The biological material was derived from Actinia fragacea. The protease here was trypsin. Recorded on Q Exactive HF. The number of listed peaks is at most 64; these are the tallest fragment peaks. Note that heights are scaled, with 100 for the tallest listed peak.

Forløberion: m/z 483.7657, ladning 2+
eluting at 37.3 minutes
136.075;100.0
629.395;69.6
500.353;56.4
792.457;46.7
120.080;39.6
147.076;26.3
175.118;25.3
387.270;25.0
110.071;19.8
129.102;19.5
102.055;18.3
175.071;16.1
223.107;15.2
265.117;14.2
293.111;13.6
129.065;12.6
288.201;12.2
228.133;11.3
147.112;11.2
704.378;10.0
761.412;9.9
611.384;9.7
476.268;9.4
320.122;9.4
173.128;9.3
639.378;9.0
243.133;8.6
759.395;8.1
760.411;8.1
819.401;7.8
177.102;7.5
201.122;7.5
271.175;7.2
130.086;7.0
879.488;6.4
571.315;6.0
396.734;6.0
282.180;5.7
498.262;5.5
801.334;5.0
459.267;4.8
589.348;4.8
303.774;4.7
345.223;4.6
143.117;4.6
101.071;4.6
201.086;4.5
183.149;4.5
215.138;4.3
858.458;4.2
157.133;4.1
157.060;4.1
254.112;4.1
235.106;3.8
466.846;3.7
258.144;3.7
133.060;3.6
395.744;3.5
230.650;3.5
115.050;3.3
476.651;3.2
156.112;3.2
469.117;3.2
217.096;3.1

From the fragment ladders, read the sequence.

The uncharged mass of the precursor at m/z 483.7657 (2+) is 965.517 Da.

y ladder from the C-terminus, baseline water + proton = 19.018:
y1 175.118: +156.100 = R
y2 288.201: +113.083 = L/I
y3 387.270: +99.069 = V
y4 500.353: +113.083 = L/I
y5 629.395: +129.042 = E
y6 792.457: +163.062 = Y
y7 879.488: +87.031 = S
Subtract the last y ion from the whole peptide (MH+): 87.04 = S

The sequence assigned to this spectrum is SSYELVIR, and its computed mass is 965.518 Da. These steps cannot tell L from I.

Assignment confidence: 99%
Peak identities: 136.075 (imm. Y); 629.395 (y5); 500.353 (y4); 792.457 (y6); 147.076 (a2); 175.118 (y1); 387.270 (y3); 102.055 (imm. E); 175.071 (b2); 265.117 (YE-28 internal); 293.111 (YE internal); 288.201 (y2); 611.384 (y5-18); 320.122 (b3-18); 243.133 (EL internal); 271.175 (y2-17); 879.488 (y7); 396.734 (y6^2); 215.138 (EL-28 internal); 157.060 (b2-18)